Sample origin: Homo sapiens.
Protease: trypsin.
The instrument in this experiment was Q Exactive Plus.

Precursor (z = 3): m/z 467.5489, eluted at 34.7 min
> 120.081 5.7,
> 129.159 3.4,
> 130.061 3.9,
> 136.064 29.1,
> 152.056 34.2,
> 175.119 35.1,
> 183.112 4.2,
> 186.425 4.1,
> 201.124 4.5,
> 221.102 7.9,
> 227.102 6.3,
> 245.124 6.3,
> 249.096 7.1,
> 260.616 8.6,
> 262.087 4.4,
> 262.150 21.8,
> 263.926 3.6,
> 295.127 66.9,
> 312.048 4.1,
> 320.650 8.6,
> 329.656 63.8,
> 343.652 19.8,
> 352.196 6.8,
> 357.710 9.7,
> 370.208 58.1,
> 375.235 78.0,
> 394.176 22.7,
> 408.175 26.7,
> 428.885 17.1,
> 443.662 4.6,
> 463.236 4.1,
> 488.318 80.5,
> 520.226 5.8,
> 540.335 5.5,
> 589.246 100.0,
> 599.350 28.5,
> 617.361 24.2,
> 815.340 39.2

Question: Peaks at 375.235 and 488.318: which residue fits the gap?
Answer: The step is 113.083; leucine or isoleucine (L/I) has residue mass 113.084 and matches it.

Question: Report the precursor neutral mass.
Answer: Mass (neutral) 1399.625 Da, computed as (m/z − 1.00728) × 3.

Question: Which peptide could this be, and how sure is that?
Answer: [-17.0265]-QHRDS[+79.9663]PEILSR (0.99)

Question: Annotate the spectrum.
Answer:
- 175.119: y1
- 183.112: LS-H2O internal
- 201.124: LS internal
- 221.102: a2
- 227.102: PE internal
- 245.124: y2-NH3
- 249.096: b2
- 260.616: b4++
- 262.150: y2
- 295.127: b5-H3PO4++
- 343.652: b6-H3PO4++
- 357.710: y6++
- 375.235: y3
- 408.175: b7-H3PO4++
- 488.318: y4
- 520.226: b4
- 589.246: b5-H3PO4
- 599.350: y5-H2O
- 617.361: y5
- 815.340: b7-H3PO4

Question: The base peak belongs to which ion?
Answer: Identity of m/z 589.246: b5-H3PO4 - the first 5 residues (QHRDS), charge 1+ after loss of phosphoric acid.

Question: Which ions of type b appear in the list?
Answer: b2 and b4.

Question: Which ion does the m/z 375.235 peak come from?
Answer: The peak at m/z 375.235 is y3: the last 3 residues (LSR), charge 1+.

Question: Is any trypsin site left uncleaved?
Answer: The sequence shows 1: after R3.